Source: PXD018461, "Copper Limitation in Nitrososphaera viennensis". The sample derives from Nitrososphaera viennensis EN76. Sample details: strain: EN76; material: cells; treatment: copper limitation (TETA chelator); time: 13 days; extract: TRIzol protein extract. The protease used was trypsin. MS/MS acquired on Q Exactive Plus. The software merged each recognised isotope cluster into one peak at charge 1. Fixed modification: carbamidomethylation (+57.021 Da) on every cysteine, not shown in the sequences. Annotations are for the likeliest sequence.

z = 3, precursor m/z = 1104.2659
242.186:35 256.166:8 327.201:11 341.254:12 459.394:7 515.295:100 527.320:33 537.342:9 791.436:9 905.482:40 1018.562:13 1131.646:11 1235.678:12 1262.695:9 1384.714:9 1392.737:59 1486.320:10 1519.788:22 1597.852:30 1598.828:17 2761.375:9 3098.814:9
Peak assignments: 515.295 y5, 791.436 y7 +YL, 905.482 y8 +N, 1018.562 y9 +L, 1131.646 y10 +L, 1262.695 y11 +M, 1519.788 y14 +GAE, 1392.737 y27++, 242.186 b2 +IK, 341.254 b3 +V, 527.320 b5 +AD, 1235.678 b13
Likeliest peptide: IKVADGPAANVAQVLKDTGAEMLLNYLPVGSR
Assignment confidence: 90%
Runners-up: n/a
Modified residues: none
Theoretical neutral mass: 3309.7755 Da
Share of listed intensity explained: 75%
Bond coverage: 11 of 31
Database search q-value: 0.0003
Taxon: Nitrososphaera viennensis
Measured neutral mass: 3309.776 Da